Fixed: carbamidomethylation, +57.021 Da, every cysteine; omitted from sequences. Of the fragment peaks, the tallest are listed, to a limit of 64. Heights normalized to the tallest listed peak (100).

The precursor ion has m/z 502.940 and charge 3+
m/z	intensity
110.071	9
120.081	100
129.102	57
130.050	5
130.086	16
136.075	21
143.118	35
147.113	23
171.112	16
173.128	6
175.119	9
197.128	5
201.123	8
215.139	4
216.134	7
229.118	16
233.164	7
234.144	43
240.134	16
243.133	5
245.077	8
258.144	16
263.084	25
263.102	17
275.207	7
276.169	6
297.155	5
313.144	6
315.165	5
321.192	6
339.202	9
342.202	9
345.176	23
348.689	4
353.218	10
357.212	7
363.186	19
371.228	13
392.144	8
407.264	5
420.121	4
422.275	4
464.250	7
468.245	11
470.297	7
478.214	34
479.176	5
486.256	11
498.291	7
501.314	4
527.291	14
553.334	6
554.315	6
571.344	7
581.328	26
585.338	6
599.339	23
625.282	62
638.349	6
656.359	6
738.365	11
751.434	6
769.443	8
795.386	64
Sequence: EKVEIIGLFDESK
ID confidence: confident, 99%
Modified residues: none
Molecular formula: C68H111N15O23
Intensity explained: 78%
Bonds covered: 11 of 12
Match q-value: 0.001
From protein: Uncharacterized protein (Cst_c09380, L7VN86)
Residues: 81-93
Species: Thermoclostridium stercorarium
Termini: one end was not made by the enzyme
Order taken from the database: E1-K2
Peak annotations: y1 147.113, y2 234.144, y3 363.186, y4 478.214, y5 625.282, y5²⁺ 313.144, y6 738.365, y7 795.386, b2 258.144, b3 357.212, b4 486.256, b5 599.339, b7 769.443, y1-H2O 129.102, y1-NH3 130.086, y2-H2O 216.134, y3-H2O 345.176, b2-H2O 240.134, b3-H2O 339.202, b4-H2O 468.245, b5-H2O 581.328, b7-H2O 751.434, a5 571.344, int IG-CO 143.118, int IG 171.112, int VE-CO 201.123, int EI-CO 215.139, int VE 229.118, int EI 243.133, int DE 245.077, int FD 263.102, int VEI 342.202, int FDE 392.144, int KVEI 470.297, int FDES 479.176, imm(F) 120.081

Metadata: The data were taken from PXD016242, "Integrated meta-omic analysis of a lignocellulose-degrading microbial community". The sample: organism: SEM1b microbial consortium (Ruminiclostridium thermocellum, Coprothermobacter proteolyticus, Methanothermobacter thermautotrophicus and others); material: cells from culture; medium: spruce cellulose medium; time: 18 h. Proteolysis: trypsin. Run on Q Exactive, fragmented with HCD.